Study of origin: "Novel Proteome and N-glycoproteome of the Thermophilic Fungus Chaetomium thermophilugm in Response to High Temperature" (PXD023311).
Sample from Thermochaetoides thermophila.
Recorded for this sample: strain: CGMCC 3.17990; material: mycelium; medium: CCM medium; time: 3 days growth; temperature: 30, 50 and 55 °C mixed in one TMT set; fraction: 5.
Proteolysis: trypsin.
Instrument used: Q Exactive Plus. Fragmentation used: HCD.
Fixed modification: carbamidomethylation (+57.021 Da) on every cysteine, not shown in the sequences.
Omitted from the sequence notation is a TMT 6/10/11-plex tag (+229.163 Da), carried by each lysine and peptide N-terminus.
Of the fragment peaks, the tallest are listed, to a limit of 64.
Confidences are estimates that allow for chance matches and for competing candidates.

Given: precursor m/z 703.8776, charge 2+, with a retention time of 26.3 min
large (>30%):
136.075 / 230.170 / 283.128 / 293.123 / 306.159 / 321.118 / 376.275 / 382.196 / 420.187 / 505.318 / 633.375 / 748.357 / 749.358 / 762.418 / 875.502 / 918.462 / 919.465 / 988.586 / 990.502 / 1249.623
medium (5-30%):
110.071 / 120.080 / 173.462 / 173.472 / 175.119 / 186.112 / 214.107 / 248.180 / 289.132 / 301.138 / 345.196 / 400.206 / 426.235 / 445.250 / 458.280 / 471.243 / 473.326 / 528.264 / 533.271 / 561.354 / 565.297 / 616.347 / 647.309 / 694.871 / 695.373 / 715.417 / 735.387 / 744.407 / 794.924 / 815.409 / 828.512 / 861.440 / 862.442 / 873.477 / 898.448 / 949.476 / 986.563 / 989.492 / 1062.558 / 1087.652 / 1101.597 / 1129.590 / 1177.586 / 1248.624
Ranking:
1. DISAVLSGEMR, high, 99%
PTMs: only the fixed ones
Explained intensity: 18%
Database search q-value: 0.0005
Source protein: Phospholipid:diacylglycerol acyltransferase-like protein (CTHT_0048370, G0SAZ8)
Residues: 335-345
Protein's organism: Chaetomium thermophilum
Measured neutral mass: 1405.741 Da
Order not fixed by the main ion series: L6-E9
Peaks accounted for:
230.170 tag ion
306.159 y2
175.119 y1
715.417 b5
345.196 b1
616.347 b4
1062.558 y10
1101.597 b9
862.442 y8
949.476 y9
458.280 b2
695.373 prec-H2O++ iso1
694.871 prec-H2O++
289.132 y2-NH3